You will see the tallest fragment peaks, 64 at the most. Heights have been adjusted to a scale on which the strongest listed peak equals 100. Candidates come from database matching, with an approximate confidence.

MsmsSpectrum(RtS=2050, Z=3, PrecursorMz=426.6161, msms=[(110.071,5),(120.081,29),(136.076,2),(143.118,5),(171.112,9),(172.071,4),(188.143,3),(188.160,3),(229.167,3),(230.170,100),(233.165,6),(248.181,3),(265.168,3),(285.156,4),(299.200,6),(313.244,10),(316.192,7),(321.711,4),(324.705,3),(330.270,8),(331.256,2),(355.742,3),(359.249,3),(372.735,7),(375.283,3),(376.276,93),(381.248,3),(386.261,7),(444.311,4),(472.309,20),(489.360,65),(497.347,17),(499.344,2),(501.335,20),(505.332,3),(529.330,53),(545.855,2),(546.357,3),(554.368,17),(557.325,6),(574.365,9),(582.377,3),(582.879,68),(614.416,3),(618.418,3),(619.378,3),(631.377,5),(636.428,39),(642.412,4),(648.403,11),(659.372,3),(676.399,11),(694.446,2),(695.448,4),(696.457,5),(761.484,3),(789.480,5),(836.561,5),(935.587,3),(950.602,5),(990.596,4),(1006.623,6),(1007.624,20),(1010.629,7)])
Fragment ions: intact tag (230.170), y1 (376.276), y6(2+) (582.879), y2 (489.360), int. GNK(tmt) (529.330), y3 (636.428), imm(F) (120.081), int. NK(tmt) (472.309), y5(2+) (554.368), y4(2+) (497.347), int. GNK(tmt)F (676.399), b2 (171.112), y6-NH3(2+) (574.365), b5 (789.480), a2 (143.118), b4(2+) (321.711), b4 (642.412), b3 (285.156), int. GN (172.071), int. NK(tmt)-CO (444.311), a5 (761.484), int. K(tmt)F (505.332), y5-NH3(2+)+i (546.357), a4 (614.416), int. NK(tmt)F (619.378), y1-NH3 (359.249), y3-H2O (618.418), y5-NH3(2+) (545.855)
Peptide matches:
* IGNK(tmt)FLK(tmt) - 0.99
Modified residues: a TMT 6/10/11-plex tag on K4 and a TMT 6/10/11-plex tag on K7; Formula: C55[13C]8H106N12[15N]2O13; Calculated monoisotopic mass: 1276.8273 Da; Mass error: -0.6 ppm; Cleavages seen: 6 of 6; Species: Homo sapiens

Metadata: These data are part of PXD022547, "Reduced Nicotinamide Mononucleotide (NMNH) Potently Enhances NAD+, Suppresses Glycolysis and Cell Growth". The sample is from Homo sapiens. Recorded for this sample: material: cultured cells. Proteolytic enzyme: trypsin. Spectra were acquired by HCD fragmentation; the instrument was Orbitrap Fusion Lumos.